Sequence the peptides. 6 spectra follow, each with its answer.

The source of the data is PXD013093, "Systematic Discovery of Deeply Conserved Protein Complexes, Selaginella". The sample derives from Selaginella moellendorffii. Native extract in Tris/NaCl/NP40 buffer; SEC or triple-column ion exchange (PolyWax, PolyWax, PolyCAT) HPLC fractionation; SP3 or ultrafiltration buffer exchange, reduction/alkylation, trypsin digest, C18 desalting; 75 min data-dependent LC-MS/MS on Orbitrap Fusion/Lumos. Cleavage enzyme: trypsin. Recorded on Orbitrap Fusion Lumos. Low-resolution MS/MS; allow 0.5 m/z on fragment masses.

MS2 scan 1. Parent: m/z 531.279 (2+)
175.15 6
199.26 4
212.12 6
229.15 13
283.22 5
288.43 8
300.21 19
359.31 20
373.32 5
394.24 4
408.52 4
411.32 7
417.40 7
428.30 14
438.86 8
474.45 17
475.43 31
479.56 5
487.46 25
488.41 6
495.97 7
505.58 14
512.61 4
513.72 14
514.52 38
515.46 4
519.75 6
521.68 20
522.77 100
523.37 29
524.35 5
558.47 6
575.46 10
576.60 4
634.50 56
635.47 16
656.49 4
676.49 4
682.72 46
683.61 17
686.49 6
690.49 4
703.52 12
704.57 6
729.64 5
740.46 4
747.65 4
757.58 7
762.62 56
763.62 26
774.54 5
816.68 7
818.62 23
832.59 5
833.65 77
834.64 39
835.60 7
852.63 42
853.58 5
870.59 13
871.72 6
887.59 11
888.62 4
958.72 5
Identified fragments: 522.77 -> parent-H2O++; 833.65 -> y7; 634.50 -> y5; 762.62 -> y6; 834.64 -> y7 13C; 763.62 -> y6 13C; 487.46 -> y4; 359.31 -> y3; 300.21 -> b3; 474.45 -> y8++; 635.47 -> y5 13C; 428.30 -> b4; 229.15 -> b2; 870.59 -> b8-NH3; 703.52 -> b6; 887.59 -> b8; 575.46 -> b5; 288.43 -> y2; 411.32 -> b4-NH3; 417.40 -> y7++; 212.12 -> b2-NH3; 871.72 -> b8-NH3 13C; 704.57 -> b6 13C; 686.49 -> b6-NH3; 175.15 -> y1; 488.41 -> y4 13C; 283.22 -> b3-NH3; 774.54 -> b7; 888.62 -> b8 13C; 576.60 -> b5 13C
Peptide call: NNAQFQALR (confidence 99%)
Calculated mass: 1060.5414 Da
Matched intensity: 60%
Neutral mass: 1060.543 Da

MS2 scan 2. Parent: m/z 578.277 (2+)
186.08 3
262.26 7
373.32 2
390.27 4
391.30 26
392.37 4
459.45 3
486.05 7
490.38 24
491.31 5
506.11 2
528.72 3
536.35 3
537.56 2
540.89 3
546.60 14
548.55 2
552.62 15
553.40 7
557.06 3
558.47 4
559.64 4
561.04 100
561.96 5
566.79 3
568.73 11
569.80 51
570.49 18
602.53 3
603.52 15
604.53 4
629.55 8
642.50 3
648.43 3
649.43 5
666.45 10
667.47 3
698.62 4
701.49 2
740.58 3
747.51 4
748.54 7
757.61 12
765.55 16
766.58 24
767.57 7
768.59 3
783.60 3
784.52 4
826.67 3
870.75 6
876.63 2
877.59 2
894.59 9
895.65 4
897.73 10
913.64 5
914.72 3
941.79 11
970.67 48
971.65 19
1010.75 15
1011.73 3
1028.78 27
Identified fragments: 970.67 -> y8; 391.30 -> y3; 766.58 -> y6; 490.38 -> y4; 971.65 -> y8 13C; 765.55 -> b7; 603.52 -> y5; 666.45 -> b6; 894.59 -> b8; 767.57 -> y6 13C; 262.26 -> y2; 553.40 -> b5; 649.43 -> b6-NH3; 913.64 -> y7; 491.31 -> y4 13C; 747.51 -> b7-H2O; 604.53 -> y5 13C; 390.27 -> b4; 392.37 -> y3 13C; 914.72 -> y7 13C; 536.35 -> b5-NH3; 667.47 -> b6 13C; 648.43 -> b6-H2O; 877.59 -> b8-NH3; 876.63 -> b8-H2O
Peptide call: GQGM[Oxidation]YLVESR (confidence 99%)
Calculated mass: 1154.5390 Da
Matched intensity: 40%
Neutral mass: 1154.539 Da

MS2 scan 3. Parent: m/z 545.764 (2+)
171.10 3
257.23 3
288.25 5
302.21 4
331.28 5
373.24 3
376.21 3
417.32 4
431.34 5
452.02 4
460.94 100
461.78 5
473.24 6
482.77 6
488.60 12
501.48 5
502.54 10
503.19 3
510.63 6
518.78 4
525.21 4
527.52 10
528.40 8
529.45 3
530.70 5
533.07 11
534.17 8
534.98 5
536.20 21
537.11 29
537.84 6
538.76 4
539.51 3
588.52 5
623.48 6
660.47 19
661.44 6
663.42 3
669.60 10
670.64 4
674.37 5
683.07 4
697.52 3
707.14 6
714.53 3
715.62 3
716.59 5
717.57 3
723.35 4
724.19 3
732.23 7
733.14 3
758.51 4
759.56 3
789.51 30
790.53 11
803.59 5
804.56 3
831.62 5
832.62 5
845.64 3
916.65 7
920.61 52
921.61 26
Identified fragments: 460.94 -> y7++; 920.61 -> y7; 789.51 -> y6; 537.11 -> parent-H2O++; 921.61 -> y7 13C; 660.47 -> y5; 790.53 -> y6 13C; 527.52 -> y4-H2O; 916.65 -> b8; 661.44 -> y5 13C; 431.34 -> b4; 674.37 -> b6; 803.59 -> b7; 288.25 -> y2; 417.32 -> y3; 302.21 -> b3; 804.56 -> b7 13C; 171.10 -> b2
Peptide call: AVMEDQELR (confidence 99%)
Calculated mass: 1089.5125 Da
Matched intensity: 57%
Neutral mass: 1089.513 Da

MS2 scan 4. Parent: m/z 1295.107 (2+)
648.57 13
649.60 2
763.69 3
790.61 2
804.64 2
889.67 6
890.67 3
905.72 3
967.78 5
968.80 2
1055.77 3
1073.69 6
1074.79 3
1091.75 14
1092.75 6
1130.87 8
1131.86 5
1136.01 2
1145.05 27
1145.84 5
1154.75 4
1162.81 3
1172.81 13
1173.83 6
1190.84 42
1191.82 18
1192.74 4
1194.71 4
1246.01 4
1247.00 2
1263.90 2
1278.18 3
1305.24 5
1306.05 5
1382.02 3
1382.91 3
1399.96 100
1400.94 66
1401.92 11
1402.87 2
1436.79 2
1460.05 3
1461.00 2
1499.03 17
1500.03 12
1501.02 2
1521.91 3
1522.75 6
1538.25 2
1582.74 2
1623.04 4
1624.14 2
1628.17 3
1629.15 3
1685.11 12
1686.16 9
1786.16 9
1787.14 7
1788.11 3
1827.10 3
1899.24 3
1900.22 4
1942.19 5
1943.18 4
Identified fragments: 1399.96 -> y13; 1400.94 -> y13 13C; 1190.84 -> b11; 1191.82 -> b11 13C; 1499.03 -> y14; 1091.75 -> b10; 648.57 -> y6; 1172.81 -> b11-H2O; 1500.03 -> y14 13C; 1685.11 -> y16; 1786.16 -> y17; 1686.16 -> y16 13C; 1130.87 -> y10; 1787.14 -> y17 13C; 1073.69 -> b10-H2O; 1092.75 -> b10 13C; 967.78 -> y9; 1942.19 -> b18; 1131.86 -> y10 13C; 1943.18 -> b18 13C; 1900.22 -> y18 13C; 1623.04 -> b15; 1899.24 -> y18; 1382.02 -> y13-H2O; 905.72 -> b8; 1460.05 -> b14; 1162.81 -> a11; 1628.17 -> y15; 763.69 -> y7; 1827.10 -> b17; 1629.15 -> y15 13C; 968.80 -> y9 13C; 649.60 -> y6 13C; 1624.14 -> b15 13C; 804.64 -> b7; 1461.00 -> b14 13C
Peptide call: SDVPEYLTGEVPGDYGFDPFGLSK (confidence 90%)
Calculated mass: 2588.1959 Da
Matched intensity: 77%
Neutral mass: 2588.199 Da

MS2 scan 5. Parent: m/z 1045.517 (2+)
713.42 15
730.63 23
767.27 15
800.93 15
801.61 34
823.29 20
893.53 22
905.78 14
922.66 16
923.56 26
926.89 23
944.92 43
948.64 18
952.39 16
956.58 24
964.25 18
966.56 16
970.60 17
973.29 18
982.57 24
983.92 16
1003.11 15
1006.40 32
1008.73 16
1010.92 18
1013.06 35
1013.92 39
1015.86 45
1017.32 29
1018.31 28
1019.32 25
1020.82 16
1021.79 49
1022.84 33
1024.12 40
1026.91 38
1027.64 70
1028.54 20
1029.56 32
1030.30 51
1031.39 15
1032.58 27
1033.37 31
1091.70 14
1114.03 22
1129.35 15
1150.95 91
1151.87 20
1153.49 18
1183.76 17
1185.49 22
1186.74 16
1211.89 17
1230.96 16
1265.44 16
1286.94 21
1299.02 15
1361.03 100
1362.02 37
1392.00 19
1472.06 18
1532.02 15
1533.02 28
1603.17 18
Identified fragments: 1361.03 -> y14; 1150.95 -> y12; 1362.02 -> y14 13C; 982.57 -> y10; 730.63 -> b6; 1151.87 -> y12 13C; 1603.17 -> y16; 1020.82 -> b9-NH3; 922.66 -> b8-H2O
Peptide call: M[Oxidation]LNLNQPLPAGGTGDDAVYK (confidence 90%)
Calculated mass: 2089.0150 Da
Matched intensity: 20%
Neutral mass: 2089.019 Da

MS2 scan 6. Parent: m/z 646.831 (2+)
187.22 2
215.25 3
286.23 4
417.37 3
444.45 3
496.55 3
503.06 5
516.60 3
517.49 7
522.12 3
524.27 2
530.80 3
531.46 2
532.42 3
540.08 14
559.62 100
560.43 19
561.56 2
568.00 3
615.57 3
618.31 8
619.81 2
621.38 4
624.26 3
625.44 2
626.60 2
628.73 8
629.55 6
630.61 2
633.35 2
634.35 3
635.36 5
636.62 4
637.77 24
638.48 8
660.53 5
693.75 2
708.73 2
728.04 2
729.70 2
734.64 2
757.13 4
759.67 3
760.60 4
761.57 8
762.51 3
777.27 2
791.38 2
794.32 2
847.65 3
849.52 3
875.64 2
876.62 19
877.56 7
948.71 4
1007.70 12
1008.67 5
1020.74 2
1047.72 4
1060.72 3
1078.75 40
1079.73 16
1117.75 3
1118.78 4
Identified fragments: 559.62 -> y5; 1078.75 -> y10; 637.77 -> parent-H2O++; 560.43 -> y5 13C; 876.62 -> y8; 1079.73 -> y10 13C; 540.08 -> y10++; 1007.70 -> y9; 761.57 -> y7; 877.56 -> y8 13C; 1008.67 -> y9 13C; 660.53 -> y6; 1118.78 -> b11; 286.23 -> b3; 762.51 -> y7 13C; 417.37 -> b4; 849.52 -> b8; 615.57 -> b6-H2O; 444.45 -> y4; 215.25 -> b2; 1060.72 -> y10-H2O; 532.42 -> b5; 633.35 -> b6
Peptide call: TIAMDTTDGLVR (confidence 99%)
Calculated mass: 1291.6442 Da
Matched intensity: 69%
Neutral mass: 1291.647 Da